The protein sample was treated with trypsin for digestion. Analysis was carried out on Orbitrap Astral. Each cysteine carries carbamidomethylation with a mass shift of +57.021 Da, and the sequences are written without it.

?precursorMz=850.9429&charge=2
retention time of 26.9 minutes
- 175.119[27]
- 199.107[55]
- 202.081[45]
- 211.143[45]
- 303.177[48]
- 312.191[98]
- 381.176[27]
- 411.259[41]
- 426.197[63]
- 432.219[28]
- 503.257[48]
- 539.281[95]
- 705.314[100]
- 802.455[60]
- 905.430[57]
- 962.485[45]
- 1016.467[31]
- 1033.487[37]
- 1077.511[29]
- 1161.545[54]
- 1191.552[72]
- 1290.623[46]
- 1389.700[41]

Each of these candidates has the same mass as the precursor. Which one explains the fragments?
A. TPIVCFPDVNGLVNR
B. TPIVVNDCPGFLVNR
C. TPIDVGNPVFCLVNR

TPIVVNDCPGFLVNR, choice B.

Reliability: almost certain, 99%
Annotated peaks:
* 175.119 = y1
* 199.107 = b2
* 211.143 = int. PI
* 312.191 = b3
* 411.259 = b4
* 802.455 = y7
* 962.485 = y8
* 1077.511 = y9
* 1191.552 = y10
* 1290.623 = y11
* 1389.700 = y12